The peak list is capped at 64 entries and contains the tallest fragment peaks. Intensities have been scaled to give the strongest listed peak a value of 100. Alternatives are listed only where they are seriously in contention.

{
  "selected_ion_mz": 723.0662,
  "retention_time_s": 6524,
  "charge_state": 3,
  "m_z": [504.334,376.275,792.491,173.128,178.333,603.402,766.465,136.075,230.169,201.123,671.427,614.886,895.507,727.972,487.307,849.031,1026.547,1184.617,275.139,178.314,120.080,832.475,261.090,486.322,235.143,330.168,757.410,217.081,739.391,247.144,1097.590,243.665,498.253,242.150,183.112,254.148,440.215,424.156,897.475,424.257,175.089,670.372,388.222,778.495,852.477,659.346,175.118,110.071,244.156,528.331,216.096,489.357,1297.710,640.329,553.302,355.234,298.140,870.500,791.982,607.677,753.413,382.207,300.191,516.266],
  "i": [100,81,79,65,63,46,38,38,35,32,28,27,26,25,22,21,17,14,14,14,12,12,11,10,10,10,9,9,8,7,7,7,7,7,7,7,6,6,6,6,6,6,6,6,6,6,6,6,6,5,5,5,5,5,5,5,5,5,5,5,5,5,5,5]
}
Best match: SIVSELAGLLSAMEYVQK[TMT6plex]
Reliability: 99%
Modified residues: a TMT 6/10/11-plex tag on K18
Elemental formula: C94[13C]4H164N21[15N]O30S
Error: -1.9 ppm
Matched intensity: 60%
Bonds covered: 13 of 17
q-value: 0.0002
Protein: Signal transducer and activator of transcription 3 (STAT3, P40763)
Protein's organism: Homo sapiens
Order taken from the database: S1-I2, S4-E5, L6-G8
Interpreted peaks: 136.075 immonium Y, 173.128 a2, 183.112 b2-H2O, 201.123 b2, 217.081 SE internal, 230.169 whole tag, 242.150 LAG internal, 244.156 y2-NH3(2+), 261.090 ME internal, 300.191 b3, 330.168 SEL internal, 355.234 LAGL internal, 376.275 y1, 424.156 MEY internal, 486.322 y2-H2O, 487.307 y2-NH3, 498.253 b5-H2O, 504.334 y2, 516.266 b5, 603.402 y3, 739.391 b8-H2O, 757.410 b8, 766.465 y4, 852.477 b9-H2O, 870.500 b9, 895.507 y5, 1026.547 y6, 1097.590 y7, 1184.617 y8, 1297.710 y9

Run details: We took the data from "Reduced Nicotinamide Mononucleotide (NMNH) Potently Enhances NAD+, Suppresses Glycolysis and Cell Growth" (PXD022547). Sample source (organism): Homo sapiens. Conditions of this sample: material: cultured cells. Proteolysis was carried out with trypsin. Instrument and fragmentation method: Orbitrap Fusion Lumos, HCD.